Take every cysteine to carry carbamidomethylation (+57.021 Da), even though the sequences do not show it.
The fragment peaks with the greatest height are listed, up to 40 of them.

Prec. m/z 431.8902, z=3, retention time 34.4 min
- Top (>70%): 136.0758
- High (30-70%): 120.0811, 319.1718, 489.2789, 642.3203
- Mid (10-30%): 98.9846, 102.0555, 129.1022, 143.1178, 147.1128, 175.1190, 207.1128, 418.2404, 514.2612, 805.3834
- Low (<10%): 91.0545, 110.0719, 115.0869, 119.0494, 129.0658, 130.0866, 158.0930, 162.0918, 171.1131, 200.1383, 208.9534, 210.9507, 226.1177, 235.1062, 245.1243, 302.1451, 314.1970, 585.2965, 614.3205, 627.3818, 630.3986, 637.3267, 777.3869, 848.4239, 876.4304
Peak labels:
immonium E: 102.0555
int. AG: 129.0658
immonium Y: 136.0758
int. AV-CO: 143.1178
y(1)-NH3: 158.0930
int. AV: 171.1131
y(1): 175.1190
int. YA-CO: 207.1128
int. YA: 235.1062
y(2)-NH3: 245.1243
y(3)-NH3: 302.1451
y(3): 319.1718
y(4): 418.2404
y(5): 489.2789
b(4): 514.2612
b(5): 585.2965
b(6): 642.3203
a(7): 777.3869
b(7): 805.3834
Potential peptides:
- RLEDAGYAVGSR, almost certain
Elemental formula: C54H88N18O19; Error: +1.1 ppm; Cleavages seen: 7 of 11; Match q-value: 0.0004; Measured neutral mass: 1292.649 Da; Residues the ladder does not order: R1-D4, G10-S11

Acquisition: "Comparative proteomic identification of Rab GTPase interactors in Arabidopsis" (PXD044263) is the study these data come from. The sample is from Arabidopsis thaliana. The sample: strain: Col-0; material: roots; treatment: naphthyl acetic acid; dose: 5 µM; time: 3 days after treatment (17 days growth); medium: 0.3x Murashige and Skoog, 1% sucrose, liquid; extract: anti-GFP co-immunoprecipitation of crosslinked microsomes. Proteins were cut into peptides with trypsin. MS instrument: Q Exactive.